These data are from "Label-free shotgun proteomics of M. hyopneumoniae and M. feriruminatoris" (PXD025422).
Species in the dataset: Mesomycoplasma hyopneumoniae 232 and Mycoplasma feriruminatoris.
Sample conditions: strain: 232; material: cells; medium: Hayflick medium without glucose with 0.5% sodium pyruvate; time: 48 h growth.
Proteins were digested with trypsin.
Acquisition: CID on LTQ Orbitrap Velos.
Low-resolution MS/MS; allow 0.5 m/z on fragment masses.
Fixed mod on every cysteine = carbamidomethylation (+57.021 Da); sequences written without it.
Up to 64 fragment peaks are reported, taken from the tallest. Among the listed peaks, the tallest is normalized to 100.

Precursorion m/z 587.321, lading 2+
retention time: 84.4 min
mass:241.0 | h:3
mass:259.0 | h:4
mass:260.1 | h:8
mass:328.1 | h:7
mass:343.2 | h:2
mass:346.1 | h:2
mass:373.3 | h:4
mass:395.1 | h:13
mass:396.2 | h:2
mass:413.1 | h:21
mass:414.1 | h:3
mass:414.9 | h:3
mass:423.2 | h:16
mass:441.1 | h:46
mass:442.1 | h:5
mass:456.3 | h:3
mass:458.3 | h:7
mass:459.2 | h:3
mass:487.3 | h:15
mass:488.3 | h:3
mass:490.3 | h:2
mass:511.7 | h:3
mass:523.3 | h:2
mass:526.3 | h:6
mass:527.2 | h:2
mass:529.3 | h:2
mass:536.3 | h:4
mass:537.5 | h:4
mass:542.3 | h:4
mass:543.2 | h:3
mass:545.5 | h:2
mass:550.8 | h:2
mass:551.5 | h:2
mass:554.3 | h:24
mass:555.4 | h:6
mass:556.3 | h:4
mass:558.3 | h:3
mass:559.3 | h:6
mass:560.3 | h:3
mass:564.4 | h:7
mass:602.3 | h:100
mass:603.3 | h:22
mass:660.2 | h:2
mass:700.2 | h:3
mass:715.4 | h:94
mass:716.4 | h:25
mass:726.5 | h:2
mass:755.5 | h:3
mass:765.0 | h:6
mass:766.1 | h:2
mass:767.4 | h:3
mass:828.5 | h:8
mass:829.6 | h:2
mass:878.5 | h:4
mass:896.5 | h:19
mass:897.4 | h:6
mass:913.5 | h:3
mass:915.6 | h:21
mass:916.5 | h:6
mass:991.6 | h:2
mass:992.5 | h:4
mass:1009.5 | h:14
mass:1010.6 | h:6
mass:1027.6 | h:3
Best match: EESLLDNIIK (0.99)
PTMs: none; Elemental formula: C51H88N12O19; Intensity explained: 71%; Bonds covered: 7 of 9; Observed mass: 1172.627 Da
What each peak is: b2-H2O = 241.0, b2 = 259.0, y2 = 260.1, b3-H2O = 328.1, b3 = 346.1, y3 = 373.3, b4-H2O = 441.1, b4-H2O M+1 = 442.1, b4 = 459.2, y4 = 487.3, y4 M+1 = 488.3, b5-H2O = 554.3, b5-H2O M+1 = 555.4, y5 = 602.3, y5 M+1 = 603.3, y6 = 715.4, y6 M+1 = 716.4, y7 = 828.5, y7 M+1 = 829.6, b8-H2O = 896.5, y8 = 915.6, y8 M+1 = 916.5, b9-H2O = 1009.5